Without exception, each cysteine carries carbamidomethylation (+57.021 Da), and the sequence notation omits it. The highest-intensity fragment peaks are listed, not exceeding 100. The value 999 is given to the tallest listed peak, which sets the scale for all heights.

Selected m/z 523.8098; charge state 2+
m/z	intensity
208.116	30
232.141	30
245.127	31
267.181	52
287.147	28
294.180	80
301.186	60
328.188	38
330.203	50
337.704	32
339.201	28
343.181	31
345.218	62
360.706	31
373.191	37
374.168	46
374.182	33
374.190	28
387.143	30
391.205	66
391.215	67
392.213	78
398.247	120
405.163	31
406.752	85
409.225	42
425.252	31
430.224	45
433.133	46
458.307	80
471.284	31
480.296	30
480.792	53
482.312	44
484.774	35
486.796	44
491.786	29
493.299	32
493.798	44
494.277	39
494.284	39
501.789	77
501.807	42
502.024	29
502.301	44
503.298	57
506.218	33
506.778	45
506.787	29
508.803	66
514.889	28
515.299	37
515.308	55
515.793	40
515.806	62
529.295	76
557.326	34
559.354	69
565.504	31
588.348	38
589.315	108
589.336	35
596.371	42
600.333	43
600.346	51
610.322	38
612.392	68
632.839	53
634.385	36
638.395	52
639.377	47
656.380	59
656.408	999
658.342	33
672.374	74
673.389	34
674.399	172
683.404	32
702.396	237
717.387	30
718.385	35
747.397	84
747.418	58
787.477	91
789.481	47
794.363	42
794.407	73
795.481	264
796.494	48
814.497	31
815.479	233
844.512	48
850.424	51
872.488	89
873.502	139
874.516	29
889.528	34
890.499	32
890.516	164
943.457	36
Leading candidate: SFRPTLIGR
Estimated probability: 0.99
Also possible: none found
PTMs: none
Precursor mass error: +1.7 ppm
Explained intensity: 45%
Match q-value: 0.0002
From protein: Elongation factor 2 (NEF87_001175, A0ABY6HN09)
Protein's organism: Candidatus Lokiarchaeum
Neutral mass: 1045.605 Da
Order taken from the database: none
Peak assignments:
- y2, 232.141
- y3, 345.218
- y4, 458.307
- y5, 559.354
- y6, 656.408
- y7^2, 406.752
- y8^2, 480.296
- b3, 391.205
- b5, 589.315
- b6, 702.396
- b7, 815.479
- b8, 872.488
- y6-H2O, 638.395
- y6-NH3, 639.377
- y7-NH3, 795.481
- y7-NH3^2, 398.247
- y8-H2O^2, 471.284
- b3-H2O, 373.191
- b3-NH3, 374.182
- b6-NH3^2, 343.181
- a6, 674.399
- a7, 787.477
- precursor-NH3^2, 515.299

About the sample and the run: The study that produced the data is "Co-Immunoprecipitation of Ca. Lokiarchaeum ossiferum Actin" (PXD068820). Organism of origin: Candidatus Lokiarchaeum ossiferum. Conditions of this sample: material: formaldehyde-crosslinked cell lysate; treatment: IgG beads (control); extract: immunoprecipitation, on-bead digest. The protein sample was treated with trypsin for digestion. Instrument for these spectra: timsTOF HT.